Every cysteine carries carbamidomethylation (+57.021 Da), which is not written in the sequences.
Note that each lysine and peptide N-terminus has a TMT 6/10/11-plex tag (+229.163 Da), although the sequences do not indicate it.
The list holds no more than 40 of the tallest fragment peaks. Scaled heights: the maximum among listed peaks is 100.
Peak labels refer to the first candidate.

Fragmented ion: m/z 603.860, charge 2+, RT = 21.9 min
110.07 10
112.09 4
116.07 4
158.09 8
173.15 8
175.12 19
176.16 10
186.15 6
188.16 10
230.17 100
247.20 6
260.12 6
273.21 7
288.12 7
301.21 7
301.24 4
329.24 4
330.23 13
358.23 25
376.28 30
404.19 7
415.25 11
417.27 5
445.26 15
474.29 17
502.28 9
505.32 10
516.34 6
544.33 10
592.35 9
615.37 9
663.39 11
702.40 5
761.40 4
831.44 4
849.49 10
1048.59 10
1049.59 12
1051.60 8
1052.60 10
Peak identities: 376.28 [y1 +K], 505.32 [y2 +E], 592.35 [y3 +S], 663.39 [y4 +A], 849.49 [y6 +SV], 358.23 [b1 +Q], 445.26 [b2 +S], 544.33 [b3 +V], 615.37 [b4 +A], 702.40 [b5 +S], 831.44 [b6 +E], 330.23 [a1], 417.27 [a2], 516.34 [a3], 288.12 [internal-ASE], 230.17 [tag ion]
Candidates, best first:
1. QSVASEK [0.99]
Molecular formula: C46[13C]8H93N11[15N]2O17
Calculated mass: 1205.7021 Da
Intensity explained: 57%
Cleavages seen: 6 of 6
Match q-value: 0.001
Measured neutral mass: 1205.705 Da

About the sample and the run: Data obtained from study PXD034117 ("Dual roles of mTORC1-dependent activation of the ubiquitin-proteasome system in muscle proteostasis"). Taxon: Mus musculus. The sample: material: skeletal muscle. The protein sample was treated with trypsin for digestion. Tandem mass spectra were obtained on Q Exactive HF.